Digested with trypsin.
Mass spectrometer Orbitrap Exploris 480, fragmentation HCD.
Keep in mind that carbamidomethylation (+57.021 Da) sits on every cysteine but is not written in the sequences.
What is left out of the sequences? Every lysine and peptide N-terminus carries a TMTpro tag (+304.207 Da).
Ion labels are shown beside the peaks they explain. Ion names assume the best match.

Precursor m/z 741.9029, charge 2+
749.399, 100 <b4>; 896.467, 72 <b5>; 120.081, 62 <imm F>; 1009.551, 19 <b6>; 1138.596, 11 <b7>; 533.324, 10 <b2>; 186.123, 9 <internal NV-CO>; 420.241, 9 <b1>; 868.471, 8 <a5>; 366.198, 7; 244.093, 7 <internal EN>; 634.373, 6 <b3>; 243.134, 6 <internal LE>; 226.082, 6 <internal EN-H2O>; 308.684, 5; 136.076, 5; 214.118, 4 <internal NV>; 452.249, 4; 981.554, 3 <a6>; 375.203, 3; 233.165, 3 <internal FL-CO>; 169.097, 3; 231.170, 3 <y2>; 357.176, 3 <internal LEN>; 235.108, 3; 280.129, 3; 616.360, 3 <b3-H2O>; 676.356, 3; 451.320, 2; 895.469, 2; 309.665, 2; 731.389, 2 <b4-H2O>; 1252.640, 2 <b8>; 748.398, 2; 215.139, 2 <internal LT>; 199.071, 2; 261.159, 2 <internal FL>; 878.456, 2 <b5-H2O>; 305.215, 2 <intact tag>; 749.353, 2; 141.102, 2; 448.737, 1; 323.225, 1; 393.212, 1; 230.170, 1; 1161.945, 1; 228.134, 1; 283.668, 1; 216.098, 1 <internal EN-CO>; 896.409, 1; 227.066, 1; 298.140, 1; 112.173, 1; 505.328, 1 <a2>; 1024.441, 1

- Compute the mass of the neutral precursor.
  The value is 1481.791 Da, the product of (m/z − 1.00728) and 2.

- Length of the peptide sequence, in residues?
  It contains 10 residues.

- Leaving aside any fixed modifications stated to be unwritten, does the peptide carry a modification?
  None.

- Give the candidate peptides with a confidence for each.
    DLTDFLENVL: 99%

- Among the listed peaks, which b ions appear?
  b1, b2, b3, b4, b5, b6, b7 and b8.

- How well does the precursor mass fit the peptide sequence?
  The theoretical m/z is 741.9042, which gives an error of -1.7 ppm.